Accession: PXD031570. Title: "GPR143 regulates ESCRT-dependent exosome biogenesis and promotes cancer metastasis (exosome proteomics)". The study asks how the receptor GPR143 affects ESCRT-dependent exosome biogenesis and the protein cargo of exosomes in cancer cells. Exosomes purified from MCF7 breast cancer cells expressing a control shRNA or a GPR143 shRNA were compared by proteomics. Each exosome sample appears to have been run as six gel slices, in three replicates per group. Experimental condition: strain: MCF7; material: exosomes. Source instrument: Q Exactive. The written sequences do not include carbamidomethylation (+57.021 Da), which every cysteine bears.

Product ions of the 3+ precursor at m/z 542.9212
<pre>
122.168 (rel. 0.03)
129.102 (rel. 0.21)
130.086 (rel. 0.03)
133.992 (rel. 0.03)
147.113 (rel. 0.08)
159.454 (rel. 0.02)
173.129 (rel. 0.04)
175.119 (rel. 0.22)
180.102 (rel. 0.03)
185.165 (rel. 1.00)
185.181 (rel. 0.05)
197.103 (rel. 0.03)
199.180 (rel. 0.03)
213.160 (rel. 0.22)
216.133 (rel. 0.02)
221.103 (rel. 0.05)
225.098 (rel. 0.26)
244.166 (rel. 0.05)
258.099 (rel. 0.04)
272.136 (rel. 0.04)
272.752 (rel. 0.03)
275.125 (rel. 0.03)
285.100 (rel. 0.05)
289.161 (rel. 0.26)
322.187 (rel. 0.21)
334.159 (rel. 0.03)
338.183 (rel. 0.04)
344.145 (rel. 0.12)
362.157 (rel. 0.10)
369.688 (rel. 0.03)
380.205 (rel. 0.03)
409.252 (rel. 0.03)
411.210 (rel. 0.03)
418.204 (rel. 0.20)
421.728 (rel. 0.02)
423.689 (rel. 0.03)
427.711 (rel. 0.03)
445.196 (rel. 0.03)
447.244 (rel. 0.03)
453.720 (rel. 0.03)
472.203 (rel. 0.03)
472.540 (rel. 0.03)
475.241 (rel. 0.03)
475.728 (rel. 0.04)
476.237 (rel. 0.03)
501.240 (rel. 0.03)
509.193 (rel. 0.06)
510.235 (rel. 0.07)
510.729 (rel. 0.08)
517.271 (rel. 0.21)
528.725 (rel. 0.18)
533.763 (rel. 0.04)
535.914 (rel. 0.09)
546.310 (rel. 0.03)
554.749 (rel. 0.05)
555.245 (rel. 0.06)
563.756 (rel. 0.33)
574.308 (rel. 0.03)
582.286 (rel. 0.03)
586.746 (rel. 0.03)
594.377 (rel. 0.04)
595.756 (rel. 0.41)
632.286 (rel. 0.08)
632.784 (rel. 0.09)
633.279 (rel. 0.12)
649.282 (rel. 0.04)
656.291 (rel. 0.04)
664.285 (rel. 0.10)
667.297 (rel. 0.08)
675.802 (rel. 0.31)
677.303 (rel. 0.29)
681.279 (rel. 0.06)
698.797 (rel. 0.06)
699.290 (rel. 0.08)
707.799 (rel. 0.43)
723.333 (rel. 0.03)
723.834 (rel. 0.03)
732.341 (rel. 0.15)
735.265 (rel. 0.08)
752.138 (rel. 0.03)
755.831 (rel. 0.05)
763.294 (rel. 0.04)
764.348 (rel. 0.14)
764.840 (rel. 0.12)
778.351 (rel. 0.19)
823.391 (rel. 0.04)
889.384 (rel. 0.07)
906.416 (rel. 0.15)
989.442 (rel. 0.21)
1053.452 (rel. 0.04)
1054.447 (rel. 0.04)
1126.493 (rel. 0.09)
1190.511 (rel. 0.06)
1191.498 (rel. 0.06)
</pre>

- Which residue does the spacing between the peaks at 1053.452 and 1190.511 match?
  Observed difference: 137.059. Matching residue: histidine (H). Residue mass: 137.059.

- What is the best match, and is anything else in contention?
  #1 VISHHM[Oxidation]QTCVENR [0.99]

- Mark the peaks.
  175.119,y1
185.165,a2
197.103,internal SH-CO
213.160,b2
225.098,internal SH
272.136,y2-NH3
275.125,internal HH
285.100,internal HM[Oxidation]
289.161,y2
338.183,internal ISH
344.145,internal SHH-H2O
362.157,internal SHH
418.204,y3
445.196,y7-NH3^2
472.203,y11^3
472.540,y11^3 iso1
475.241,internal ISHH
475.728,b8^2
476.237,b8^2 iso1
509.193,internal SHHM[Oxidation]
517.271,y4
546.310,a5
563.756,y9-CH4SO^2
574.308,b5
586.746,y9-H2O^2
595.756,y9^2
632.286,y10-CH4SO^2
632.784,y10-CH4SO^2 iso1
633.279,y10-CH4SO^2 iso2
664.285,y10^2
675.802,y11-CH4SO^2
677.303,y5
698.797,y11-H2O^2
699.290,y11-NH3^2
707.799,y11^2
732.341,y12-CH4SO^2
755.831,y12-NH3^2
764.348,y12^2
764.840,y12^2 iso1
778.351,y6
889.384,y7-NH3
906.416,y7
989.442,y8-CH4SO
1053.452,y8
1054.447,y8 iso1
1126.493,y9-CH4SO
1190.511,y9
1191.498,y9 iso1